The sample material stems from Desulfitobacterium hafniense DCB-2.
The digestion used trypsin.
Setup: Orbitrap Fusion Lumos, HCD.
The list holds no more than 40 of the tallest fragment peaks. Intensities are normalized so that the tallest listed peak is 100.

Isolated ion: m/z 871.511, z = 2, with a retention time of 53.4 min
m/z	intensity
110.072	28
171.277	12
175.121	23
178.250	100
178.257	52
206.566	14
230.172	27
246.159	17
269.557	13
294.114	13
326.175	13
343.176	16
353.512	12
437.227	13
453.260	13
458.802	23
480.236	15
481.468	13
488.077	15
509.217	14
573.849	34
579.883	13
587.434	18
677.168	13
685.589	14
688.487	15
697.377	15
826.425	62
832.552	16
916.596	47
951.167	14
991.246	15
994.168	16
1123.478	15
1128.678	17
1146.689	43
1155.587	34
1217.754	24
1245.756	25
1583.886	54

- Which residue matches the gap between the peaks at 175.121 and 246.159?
  The spacing of 71.038 matches alanine (A), whose residue mass is 71.037.

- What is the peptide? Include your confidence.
  [TMT6plex]-K[TMT6plex]TIDETVHNAR - secure, 99%

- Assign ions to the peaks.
  * 826.425 = y7
* 916.596 = b4
* 1146.689 = b6
* 573.849 = b6++
* 1155.587 = y10
* 110.072 = immonium H
* 230.172 = intact tag
* 1245.756 = b7
* 175.121 = y1
* 587.434 = b1
* 246.159 = y2
* 1128.678 = b6-H2O
* 343.176 = y3-NH3
* 697.377 = y6
* 688.487 = b2
* 480.236 = y4-NH3